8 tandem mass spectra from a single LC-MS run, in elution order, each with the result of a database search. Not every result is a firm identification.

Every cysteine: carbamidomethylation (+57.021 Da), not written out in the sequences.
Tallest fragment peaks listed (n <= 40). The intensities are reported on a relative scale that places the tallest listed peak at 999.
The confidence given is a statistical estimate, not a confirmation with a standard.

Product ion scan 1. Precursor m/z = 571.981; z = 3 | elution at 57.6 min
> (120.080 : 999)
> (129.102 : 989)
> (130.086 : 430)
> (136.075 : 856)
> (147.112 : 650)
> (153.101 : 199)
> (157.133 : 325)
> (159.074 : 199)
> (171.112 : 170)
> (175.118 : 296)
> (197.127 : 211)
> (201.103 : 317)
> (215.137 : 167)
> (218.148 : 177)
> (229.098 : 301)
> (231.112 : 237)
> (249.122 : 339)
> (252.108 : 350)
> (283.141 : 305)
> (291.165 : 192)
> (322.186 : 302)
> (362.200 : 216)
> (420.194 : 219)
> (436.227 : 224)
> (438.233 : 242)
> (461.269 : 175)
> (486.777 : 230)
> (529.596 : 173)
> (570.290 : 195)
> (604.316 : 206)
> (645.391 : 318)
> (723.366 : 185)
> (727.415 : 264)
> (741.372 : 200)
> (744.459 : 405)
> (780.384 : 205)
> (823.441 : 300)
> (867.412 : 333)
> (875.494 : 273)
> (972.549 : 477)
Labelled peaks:
147.112	y(1) +K
291.165	y(3) +GS
362.200	y(4) +A
461.269	y(5) +V
645.391	y(7) +AI
744.459	y(8) +V
875.494	y(9) +M
972.549	y(10) +P
486.777	y(10)^2+
322.186	b(3) +ALH
436.227	b(4) +N
604.316	b(6) +PA
741.372	b(7) +H
570.290	b(11)^2+
129.102	y(1)-H2O
130.086	y(1)-NH3
723.366	b(7)-H2O
157.133	a(2)
283.141	int(NPA)
420.194	int(HNPA)
Match: ALHNPAHPMVAIVAGSK at M+1
How sure: 0.99
Other contenders: nothing close

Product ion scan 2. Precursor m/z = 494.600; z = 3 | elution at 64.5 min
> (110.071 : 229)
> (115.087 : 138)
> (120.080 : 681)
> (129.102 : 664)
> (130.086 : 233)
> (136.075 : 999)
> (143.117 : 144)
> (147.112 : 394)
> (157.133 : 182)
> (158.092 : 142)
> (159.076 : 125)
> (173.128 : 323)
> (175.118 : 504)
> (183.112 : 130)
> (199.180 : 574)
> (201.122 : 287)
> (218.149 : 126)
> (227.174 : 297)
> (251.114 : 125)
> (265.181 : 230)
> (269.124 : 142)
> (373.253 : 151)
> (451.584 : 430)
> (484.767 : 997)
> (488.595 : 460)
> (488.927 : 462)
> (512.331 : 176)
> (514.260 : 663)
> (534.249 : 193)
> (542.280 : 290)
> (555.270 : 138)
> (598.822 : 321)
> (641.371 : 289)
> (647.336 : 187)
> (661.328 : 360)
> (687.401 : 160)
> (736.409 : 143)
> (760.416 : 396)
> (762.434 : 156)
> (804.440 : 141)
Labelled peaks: none made
Match: not identified

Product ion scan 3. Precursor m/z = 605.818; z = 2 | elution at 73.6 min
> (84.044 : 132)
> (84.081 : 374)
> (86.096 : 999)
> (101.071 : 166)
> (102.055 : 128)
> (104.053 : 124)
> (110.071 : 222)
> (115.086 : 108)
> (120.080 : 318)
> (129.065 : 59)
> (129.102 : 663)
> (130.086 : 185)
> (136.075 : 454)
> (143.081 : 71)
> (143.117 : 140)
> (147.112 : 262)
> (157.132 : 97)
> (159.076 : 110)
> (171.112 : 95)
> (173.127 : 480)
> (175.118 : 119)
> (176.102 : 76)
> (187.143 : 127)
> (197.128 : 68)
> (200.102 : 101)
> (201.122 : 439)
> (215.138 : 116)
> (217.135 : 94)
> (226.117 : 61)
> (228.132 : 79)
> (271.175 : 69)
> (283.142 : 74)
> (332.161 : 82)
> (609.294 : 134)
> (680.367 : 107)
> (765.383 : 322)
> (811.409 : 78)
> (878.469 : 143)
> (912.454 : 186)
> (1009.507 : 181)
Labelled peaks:
175.118	y(1) +R
609.294	y(5)
765.383	y(7) +GV
878.469	y(8) +L
1009.507	y(9) +M
201.122	b(2) +TV
332.161	b(3) +M
173.127	a(2)
143.117	int(LG-CO)
171.112	int(LG)
86.096	imm(L/I)
104.053	imm(M)
136.075	imm(Y)
Match: TVMLGVSYSPR at M+1
How sure: 0.99
Other contenders: nothing close

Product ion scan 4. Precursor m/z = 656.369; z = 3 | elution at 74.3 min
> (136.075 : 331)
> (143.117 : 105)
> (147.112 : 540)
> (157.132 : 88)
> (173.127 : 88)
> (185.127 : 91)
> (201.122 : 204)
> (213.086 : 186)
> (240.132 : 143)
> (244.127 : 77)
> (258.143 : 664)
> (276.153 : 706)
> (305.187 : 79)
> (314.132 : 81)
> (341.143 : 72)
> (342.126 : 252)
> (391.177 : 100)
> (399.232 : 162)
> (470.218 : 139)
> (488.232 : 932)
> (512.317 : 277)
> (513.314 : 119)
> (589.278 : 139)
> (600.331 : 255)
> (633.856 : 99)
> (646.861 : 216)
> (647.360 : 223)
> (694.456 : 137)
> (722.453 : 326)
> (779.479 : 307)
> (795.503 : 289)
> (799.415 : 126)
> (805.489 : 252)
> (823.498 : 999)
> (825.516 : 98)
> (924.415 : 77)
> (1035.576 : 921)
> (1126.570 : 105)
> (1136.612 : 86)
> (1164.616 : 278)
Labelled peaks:
147.112	y(1) +K
600.331	y(6)
1126.570	b(12)
305.187	b(6)-NH3^2+
Match: KGDIVLAGEGADIKPGN[Deamidated]ALK
How sure: 0.20
Other contenders: KGDIVLAGEGADIKPGNALK at M+1 (prob. 0.05); anything else (prob. 0.75)

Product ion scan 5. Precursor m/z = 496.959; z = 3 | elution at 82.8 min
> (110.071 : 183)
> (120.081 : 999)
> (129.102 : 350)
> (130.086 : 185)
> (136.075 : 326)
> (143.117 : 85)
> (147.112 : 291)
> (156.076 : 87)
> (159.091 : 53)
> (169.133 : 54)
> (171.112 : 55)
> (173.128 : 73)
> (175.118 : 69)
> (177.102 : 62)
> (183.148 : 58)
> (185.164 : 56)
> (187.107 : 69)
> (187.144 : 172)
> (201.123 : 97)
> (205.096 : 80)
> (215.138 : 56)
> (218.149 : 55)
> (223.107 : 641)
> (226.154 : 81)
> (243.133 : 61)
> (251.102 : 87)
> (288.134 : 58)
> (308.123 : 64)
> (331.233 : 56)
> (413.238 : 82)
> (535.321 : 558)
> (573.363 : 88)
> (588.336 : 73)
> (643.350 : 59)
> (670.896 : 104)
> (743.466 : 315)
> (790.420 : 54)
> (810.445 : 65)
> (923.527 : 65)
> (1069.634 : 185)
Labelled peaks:
147.112	y(1) +K
1069.634	y(10)
535.321	y(10)^2+
670.896	y(13)^2+ +GTI
205.096	b(2) +FG
129.102	y(1)-H2O
130.086	y(1)-NH3
288.134	b(3)-H2O
177.102	a(2)
143.117	int(GL-CO)
171.112	int(GL)
187.144	int(TI-CO)
215.138	int(TI)
120.081	imm(F)
Match: FGTIPIVRETGGLK at M+1
How sure: 0.90
Other contenders: nothing close

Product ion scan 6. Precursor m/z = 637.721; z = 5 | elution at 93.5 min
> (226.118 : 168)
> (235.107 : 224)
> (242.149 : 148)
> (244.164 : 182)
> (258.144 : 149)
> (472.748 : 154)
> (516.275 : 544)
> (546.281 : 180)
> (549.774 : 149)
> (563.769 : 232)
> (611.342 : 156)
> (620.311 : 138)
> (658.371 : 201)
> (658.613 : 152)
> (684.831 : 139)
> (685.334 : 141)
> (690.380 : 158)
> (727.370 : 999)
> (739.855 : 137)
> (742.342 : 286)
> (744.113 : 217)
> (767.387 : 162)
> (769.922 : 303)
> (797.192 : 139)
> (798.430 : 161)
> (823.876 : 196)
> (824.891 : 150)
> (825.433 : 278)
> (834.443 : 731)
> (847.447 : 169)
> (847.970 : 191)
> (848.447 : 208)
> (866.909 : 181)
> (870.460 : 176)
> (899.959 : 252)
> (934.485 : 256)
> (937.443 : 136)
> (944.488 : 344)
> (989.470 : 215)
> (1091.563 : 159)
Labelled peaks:
516.275	y(5)
727.370	y(7) +PN
549.774	y(10)^2+ +ENK
866.909	y(15)^2+
620.311	b(15)^3+
258.144	y(2)-NH3
Match: LVDFNTQRLNHIEDYLNENKPNPGSQK at M+1
How sure: 0.30
Other contenders: LVDFN[Deamidated]TQRLNHIEDYLNENKPNPGSQK (prob. 0.10); LVDFNTQRLN[Deamidated]HIEDYLNENKPNPGSQK (prob. 0.10); anything else (prob. 0.50)

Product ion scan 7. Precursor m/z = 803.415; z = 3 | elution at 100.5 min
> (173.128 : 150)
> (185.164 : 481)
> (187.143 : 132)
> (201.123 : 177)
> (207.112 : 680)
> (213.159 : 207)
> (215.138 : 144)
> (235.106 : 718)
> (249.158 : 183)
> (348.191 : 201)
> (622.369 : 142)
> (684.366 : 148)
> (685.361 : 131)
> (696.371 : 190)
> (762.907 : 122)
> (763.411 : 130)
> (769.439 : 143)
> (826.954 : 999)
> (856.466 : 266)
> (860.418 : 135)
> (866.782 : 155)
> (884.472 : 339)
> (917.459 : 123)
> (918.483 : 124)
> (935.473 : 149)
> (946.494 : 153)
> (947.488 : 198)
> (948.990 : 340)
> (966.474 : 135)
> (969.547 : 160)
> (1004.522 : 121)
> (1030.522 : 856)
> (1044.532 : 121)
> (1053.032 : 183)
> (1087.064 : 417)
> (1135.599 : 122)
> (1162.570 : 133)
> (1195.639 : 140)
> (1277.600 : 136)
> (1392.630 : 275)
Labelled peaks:
622.369	y(5)
769.439	y(6) +F
856.466	y(7) +S
969.547	y(8) +L
1195.639	y(10) +PE
826.954	y(14)^2+
884.472	y(15)^2+ +D
948.990	y(16)^2+ +E
1030.522	y(17)^2+ +Y
1087.064	y(18)^2+ +I
235.106	b(2) +AY
348.191	b(3) +I
207.112	a(2)
173.128	int(LS-CO)
201.123	int(LS)
Match: AYIYEDLRSTPELSFGVRYK at M+1
How sure: 0.99
Other contenders: nothing close

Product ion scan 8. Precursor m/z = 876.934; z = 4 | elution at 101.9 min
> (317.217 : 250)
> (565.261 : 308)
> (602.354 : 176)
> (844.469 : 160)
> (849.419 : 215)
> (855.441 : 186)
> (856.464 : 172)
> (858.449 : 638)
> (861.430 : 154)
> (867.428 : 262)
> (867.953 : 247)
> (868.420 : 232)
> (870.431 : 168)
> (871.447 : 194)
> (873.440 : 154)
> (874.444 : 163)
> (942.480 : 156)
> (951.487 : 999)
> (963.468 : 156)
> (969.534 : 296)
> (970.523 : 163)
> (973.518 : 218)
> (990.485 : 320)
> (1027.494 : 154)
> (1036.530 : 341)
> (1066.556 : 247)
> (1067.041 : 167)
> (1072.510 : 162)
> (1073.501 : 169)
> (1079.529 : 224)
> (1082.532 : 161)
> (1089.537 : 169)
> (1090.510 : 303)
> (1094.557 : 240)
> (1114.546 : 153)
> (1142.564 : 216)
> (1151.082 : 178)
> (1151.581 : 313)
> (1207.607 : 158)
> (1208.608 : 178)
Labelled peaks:
317.217	y(3) +GLK
602.354	y(6) +LGN[Deamidated]
990.485	y(10)
1089.537	y(11) +V
858.449	y(18)^2+
951.487	y(19)^2+ +W
1036.530	y(21)^2+ +GI
1151.581	y(23)^2+ +N[Deamidated]D
1090.510	b(11)
1208.608	b(24)^2+
1082.532	b(33)^3+
942.480	y(19)-H2O^2+
1142.564	y(23)-H2O^2+
1072.510	b(11)-H2O
1073.501	b(11)-NH3
1114.546	b(22)-H2O^2+
Match: EASSSGKSDLQIN[Deamidated]DGIWGGSRVGIVGSEDLGN[Deamidated]GLK
How sure: 0.45
Other contenders: EASSSGKSDLQINDGIWGGSRVGIVGSEDLGN[Deamidated]GLK at M+1 (prob. 0.20); anything else (prob. 0.35)

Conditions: Protein cleavage by trypsin. Acquisition details: instrument Q Exactive Plus, fragmentation HCD.